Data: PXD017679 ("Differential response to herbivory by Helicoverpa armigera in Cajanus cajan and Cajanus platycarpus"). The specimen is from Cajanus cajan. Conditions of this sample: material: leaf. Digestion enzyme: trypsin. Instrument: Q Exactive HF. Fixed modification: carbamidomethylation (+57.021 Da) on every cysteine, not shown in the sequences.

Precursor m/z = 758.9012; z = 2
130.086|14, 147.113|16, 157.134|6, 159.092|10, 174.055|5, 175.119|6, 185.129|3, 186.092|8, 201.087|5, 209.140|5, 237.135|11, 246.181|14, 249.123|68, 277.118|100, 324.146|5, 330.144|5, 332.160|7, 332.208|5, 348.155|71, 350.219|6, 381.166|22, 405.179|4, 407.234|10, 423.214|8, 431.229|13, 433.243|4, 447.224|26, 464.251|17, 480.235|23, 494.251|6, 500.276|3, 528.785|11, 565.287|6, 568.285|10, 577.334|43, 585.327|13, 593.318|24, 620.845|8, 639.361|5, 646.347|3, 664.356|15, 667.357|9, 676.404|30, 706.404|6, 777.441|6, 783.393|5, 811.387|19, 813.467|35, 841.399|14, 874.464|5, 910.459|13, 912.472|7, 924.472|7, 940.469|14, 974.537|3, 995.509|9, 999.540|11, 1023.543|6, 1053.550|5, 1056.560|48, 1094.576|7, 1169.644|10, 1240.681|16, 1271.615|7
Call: FEALGWHVIW[Dioxidation]VK
Confidence in the match: 90%
Molecular formula: C75H105N17O17
Precursor error: +0.3 ppm
Bonds covered: 10 of 11
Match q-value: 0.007
Protein match: transketolase (KK1_031309, A0A151RWZ7)
Protein positions: 287-298
Protein's organism: Cajanus cajan
Measured neutral mass: 1515.788 Da
Explained peaks:
130.086|14 y1-17, 147.113|16 y1, 157.134|6 int. AL-28, 159.092|10 imm(W), 174.055|5 ?, 175.119|6 ?, 185.129|3 int. AL, 186.092|8 ?, 201.087|5 int. EA, 209.140|5 int. HV-28, 237.135|11 int. HV, 246.181|14 y2, 249.123|68 a2, 277.118|100 b2, 324.146|5 int. WH, 330.144|5 b3-18, 332.160|7 int. IW[Dioxidation], 332.208|5 ?, 348.155|71 b3, 350.219|6 int. HVI, 381.166|22 int. GWH, 405.179|4 ?, 407.234|10 y6(2+), 423.214|8 int. WHV, 431.229|13 int. VIW[Dioxidation], 433.243|4 ?, 447.224|26 y3-17, 464.251|17 y3, 480.235|23 int. GWHV, 494.251|6 int. LGWH, 500.276|3 y7(2+), 528.785|11 y8(2+), 565.287|6 ?, 568.285|10 int. HVIW[Dioxidation], 577.334|43 y4, 585.327|13 y9(2+), 593.318|24 ?, 620.845|8 y10(2+), 639.361|5 ?, 646.347|3 ?, 664.356|15 ?, 667.357|9 ?, 676.404|30 y5, 706.404|6 ?, 777.441|6 ?, 783.393|5 ?, 811.387|19 ?, 813.467|35 y6, 841.399|14 b7, 874.464|5 ?, 910.459|13 ?, 912.472|7 a8, 924.472|7 ?, 940.469|14 b8, 974.537|3 ?, 995.509|9 ?, 999.540|11 y7, 1023.543|6 ?, 1053.550|5 b9, 1056.560|48 y8, 1094.576|7 ?, 1169.644|10 y9, 1240.681|16 y10, 1271.615|7 b10